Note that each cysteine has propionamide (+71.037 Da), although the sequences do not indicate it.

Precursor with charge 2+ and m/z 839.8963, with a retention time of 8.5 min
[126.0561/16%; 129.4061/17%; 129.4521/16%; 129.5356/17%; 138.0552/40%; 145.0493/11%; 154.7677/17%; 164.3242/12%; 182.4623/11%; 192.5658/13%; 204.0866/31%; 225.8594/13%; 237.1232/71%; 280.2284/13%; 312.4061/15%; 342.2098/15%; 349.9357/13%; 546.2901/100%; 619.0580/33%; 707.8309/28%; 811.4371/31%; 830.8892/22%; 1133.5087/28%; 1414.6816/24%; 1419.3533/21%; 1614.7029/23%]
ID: TYTCNVDHKPSNTK
Probability: 60%
Could also be: none close
Neutral mass: 1677.778 Da
Assigned peaks: 237.1232: a2 | 546.2901: y5 | 811.4371: y7 | 830.8892: precursor-H2O²⁺ | 1133.5087: b9 | 1414.6816: y12

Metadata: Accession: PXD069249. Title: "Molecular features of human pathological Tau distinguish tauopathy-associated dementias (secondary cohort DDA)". Origin (species): Homo sapiens. Sample details: material: brain tissue, Brodmann area 39; extract: sarkosyl-insoluble fraction; clinical group: progressive supranuclear palsy. Digestion enzyme: trypsin. Spectra from Q Exactive HF, fragmentation method HCD.